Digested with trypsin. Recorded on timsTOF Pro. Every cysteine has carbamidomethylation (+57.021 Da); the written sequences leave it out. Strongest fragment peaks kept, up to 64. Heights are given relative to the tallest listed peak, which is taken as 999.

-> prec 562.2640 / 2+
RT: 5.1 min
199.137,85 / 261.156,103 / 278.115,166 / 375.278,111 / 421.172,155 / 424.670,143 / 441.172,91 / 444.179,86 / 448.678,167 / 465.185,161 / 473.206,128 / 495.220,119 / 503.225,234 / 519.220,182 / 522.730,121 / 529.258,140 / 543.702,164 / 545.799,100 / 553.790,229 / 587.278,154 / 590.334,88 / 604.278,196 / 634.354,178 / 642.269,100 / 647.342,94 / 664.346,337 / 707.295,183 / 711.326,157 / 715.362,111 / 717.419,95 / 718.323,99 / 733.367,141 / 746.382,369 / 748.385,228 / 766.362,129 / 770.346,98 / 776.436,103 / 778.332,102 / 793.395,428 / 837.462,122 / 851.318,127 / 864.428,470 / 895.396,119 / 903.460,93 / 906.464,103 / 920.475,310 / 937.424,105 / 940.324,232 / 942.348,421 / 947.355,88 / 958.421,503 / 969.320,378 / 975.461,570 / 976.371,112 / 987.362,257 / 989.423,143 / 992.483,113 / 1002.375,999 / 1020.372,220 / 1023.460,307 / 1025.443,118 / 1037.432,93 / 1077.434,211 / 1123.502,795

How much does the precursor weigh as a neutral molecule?
M = (m/z − 1.00728) × 2 = 1122.513 Da.

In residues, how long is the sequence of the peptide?
Residues: 9.

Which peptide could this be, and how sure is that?
MQAEFQQNK 98%

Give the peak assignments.
y8-NH3 = 975.461; y7 = 864.428; y6 = 793.395; y5 = 664.346; y8 = 992.483; y2 = 261.156